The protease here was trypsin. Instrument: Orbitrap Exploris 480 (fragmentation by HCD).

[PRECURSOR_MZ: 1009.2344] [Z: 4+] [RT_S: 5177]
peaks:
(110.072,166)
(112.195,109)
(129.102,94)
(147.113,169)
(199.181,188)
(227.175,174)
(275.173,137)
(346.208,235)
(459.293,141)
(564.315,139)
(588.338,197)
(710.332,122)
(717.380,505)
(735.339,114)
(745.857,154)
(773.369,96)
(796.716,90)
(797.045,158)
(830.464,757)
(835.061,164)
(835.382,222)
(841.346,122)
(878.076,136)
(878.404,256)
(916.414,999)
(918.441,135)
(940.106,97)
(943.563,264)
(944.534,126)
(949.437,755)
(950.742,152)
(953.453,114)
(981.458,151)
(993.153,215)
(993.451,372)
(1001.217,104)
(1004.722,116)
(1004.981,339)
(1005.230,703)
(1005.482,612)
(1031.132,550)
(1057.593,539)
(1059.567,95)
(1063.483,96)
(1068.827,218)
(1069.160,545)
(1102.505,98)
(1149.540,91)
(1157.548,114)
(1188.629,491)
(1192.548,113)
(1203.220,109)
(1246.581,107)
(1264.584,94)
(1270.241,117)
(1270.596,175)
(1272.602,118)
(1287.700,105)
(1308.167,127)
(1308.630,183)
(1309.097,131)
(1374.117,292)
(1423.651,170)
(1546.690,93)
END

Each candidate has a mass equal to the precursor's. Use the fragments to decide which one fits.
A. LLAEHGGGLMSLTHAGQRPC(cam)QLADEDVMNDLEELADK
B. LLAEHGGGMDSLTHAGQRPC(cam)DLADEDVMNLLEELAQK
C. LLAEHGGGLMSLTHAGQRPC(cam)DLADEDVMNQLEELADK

Pick B, LLAEHGGGMDSLTHAGQRPC(cam)DLADEDVMNLLEELAQK. Totals of matched b and y ions: 6 for A, 31 for B and 6 for C.

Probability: 0.99
Peaks accounted for: b26+++ = 916.41 | y7 = 830.46 | b27+++ = 949.44 | parent-NH3++++ isotope = 1005.23 | parent-NH3++++ 2nd isotope = 1005.48 | b29+++ = 1031.13 | b30+++ isotope = 1069.16 | y9 = 1057.59 | y6 = 717.38 | y10 = 1188.63 | parent-NH3++++ = 1004.98 | b26++ = 1374.12 | b25+++ isotope = 878.40 | y3 = 346.21 | b30+++ = 1068.83 | y5 = 588.34 | a2 = 199.18 | b2 = 227.18 | b27++ = 1423.65 | y1 = 147.11 | Imm-H = 110.07 | b24+++ = 835.06 | b23+++ isotope = 797.05 | b15++ = 745.86 | b10 = 981.46 | y4 = 459.29 | b5 = 564.32 | y2 = 275.17 | b25+++ = 878.08 | b14++ = 710.33 | y22++ = 1272.60 | parent-H2O++++ = 1004.72 | b21+++ = 735.34 | y32+++ = 1157.55 | a10 = 953.45 | b33+++ = 1192.55 | y33+++ = 1203.22 | y11 = 1287.70 | b21++ = 1102.51 | y1-H2O = 129.10 | b32+++ = 1149.54 | b23+++ = 796.72